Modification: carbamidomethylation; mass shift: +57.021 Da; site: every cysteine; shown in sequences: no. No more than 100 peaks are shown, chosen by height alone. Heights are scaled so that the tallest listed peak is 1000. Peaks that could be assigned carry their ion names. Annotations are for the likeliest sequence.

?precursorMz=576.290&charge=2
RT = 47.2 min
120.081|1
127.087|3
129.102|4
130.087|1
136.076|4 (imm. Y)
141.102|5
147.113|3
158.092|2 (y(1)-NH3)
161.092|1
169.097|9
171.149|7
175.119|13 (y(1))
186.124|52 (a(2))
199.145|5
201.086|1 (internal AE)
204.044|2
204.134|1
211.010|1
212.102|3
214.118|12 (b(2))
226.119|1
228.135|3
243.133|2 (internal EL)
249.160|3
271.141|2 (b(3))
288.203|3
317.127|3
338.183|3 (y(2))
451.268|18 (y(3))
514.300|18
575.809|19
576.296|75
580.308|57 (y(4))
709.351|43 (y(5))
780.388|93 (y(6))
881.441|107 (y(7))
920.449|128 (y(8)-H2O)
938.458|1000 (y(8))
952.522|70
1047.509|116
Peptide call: NVGTAEELYR
Match confidence: 0.99
Could also be: none
Chemical formula: C49H78N14O18
Calculated mass: 1150.5619 Da
Cleavages seen: 8 of 9
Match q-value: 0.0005
Organism: Homo sapiens
Peptide ends: one end was not made by the enzyme
Residues whose order the peaks leave open: N1-V2

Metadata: Origin (species): Homo sapiens. Sample details: clinical group: ovarian cancer metastasis; extract: ECM enrichment, urea solubilization, trypsin digest. Digestion was done with trypsin. Note that the instrument was Q Exactive.